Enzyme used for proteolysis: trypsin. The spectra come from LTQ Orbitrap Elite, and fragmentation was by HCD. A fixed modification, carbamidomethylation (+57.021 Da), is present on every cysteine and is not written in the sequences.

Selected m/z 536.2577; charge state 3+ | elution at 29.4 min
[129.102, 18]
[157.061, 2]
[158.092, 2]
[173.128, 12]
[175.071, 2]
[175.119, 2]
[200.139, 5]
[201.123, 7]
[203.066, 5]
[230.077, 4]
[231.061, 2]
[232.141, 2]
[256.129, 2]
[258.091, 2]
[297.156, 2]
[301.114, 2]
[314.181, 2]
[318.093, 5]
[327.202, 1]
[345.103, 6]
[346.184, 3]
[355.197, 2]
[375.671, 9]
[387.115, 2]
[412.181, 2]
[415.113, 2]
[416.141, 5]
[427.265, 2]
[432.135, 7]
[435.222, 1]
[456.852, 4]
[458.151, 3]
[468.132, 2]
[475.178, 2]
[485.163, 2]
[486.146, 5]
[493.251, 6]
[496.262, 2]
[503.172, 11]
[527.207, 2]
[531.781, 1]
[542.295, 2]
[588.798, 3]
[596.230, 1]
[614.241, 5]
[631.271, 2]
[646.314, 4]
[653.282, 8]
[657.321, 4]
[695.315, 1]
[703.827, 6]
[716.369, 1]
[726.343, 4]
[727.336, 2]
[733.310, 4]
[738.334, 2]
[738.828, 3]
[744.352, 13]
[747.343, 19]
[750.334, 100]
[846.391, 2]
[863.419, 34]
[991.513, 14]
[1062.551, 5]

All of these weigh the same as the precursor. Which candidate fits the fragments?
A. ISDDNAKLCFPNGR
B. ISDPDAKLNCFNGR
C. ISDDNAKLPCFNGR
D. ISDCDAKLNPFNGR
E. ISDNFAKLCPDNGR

C, which is ISDDNAKLPCFNGR. b and y ions matched to peaks: 16 for A, 9 for B, 18 for C, 8 for D and 7 for E.

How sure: secure
Ions assigned:
| m/z | ion |
|---|---|
| 158.092 | y(1)-NH3 |
| 173.128 | a(2) |
| 175.071 | int. SD-CO |
| 175.119 | y(1) |
| 200.139 | int. AK |
| 201.123 | b(2) |
| 203.066 | int. SD |
| 230.077 | int. DN |
| 231.061 | int. DD |
| 232.141 | y(2) |
| 258.091 | int. PC |
| 301.114 | int. DNA |
| 314.181 | int. NAK |
| 318.093 | int. SDD |
| 345.103 | int. DDN |
| 346.184 | y(3) |
| 375.671 | y(6)^2 |
| 416.141 | int. DDNA |
| 427.265 | int. NAKL |
| 432.135 | int. SDDN |
| 493.251 | y(4) |
| 496.262 | y(8)^2 |
| 527.207 | b(5)-H2O |
| 531.781 | y(9)^2 |
| 588.798 | y(10)^2 |
| 646.314 | y(11)^2 |
| 653.282 | y(5) |
| 695.315 | y(12)-NH3^2 |
| 703.827 | y(12)^2 |
| 726.343 | b(7)-H2O |
| 733.310 | y(6)-NH3 |
| 738.334 | y(13)-H2O^2 |
| 738.828 | y(13)-NH3^2 |
| 744.352 | b(7) |
| 747.343 | y(13)^2 |
| 750.334 | y(6) |
| 846.391 | y(7)-NH3 |
| 863.419 | y(7) |
| 991.513 | y(8) |
| 1062.551 | y(9) |